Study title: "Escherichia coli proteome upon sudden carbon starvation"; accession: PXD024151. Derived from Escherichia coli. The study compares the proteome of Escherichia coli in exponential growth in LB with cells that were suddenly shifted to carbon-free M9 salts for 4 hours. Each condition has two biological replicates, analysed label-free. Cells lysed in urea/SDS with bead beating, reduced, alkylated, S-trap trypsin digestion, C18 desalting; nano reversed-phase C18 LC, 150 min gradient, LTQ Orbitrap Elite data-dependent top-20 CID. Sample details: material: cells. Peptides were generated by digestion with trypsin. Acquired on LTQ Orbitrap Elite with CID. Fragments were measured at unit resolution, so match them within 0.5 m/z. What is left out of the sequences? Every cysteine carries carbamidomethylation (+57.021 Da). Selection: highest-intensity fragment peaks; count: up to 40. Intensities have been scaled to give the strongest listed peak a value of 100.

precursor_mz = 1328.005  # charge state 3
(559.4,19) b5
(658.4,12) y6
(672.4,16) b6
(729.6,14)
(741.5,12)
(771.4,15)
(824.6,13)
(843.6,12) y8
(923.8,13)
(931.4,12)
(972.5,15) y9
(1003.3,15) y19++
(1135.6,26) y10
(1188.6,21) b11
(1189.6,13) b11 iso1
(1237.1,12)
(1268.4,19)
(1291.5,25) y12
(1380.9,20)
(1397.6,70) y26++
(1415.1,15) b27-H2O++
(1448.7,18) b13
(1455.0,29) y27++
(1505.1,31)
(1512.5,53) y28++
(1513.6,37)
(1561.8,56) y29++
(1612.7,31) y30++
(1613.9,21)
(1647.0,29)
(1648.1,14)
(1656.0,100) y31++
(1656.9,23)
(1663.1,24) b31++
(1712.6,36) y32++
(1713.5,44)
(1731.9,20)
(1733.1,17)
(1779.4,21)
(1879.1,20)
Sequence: MVTQVISTVNDPYSDQVVIDKGSVN(deam)GVYEGQPVISDK, probability 0.75; or MVTQVISTVNDPYSDQ(deam)VVIDKGSVNGVYEGQPVISDK, probability 0.05; or MVTQVISTVN(deam)DPYSDQVVIDKGSVNGVYEGQPVISDK, probability 0.05
Positional isomers that this scan does not fully resolve.
Protein: Cell shape-determining protein MreC (mreC, P16926) | Protein positions: 119-155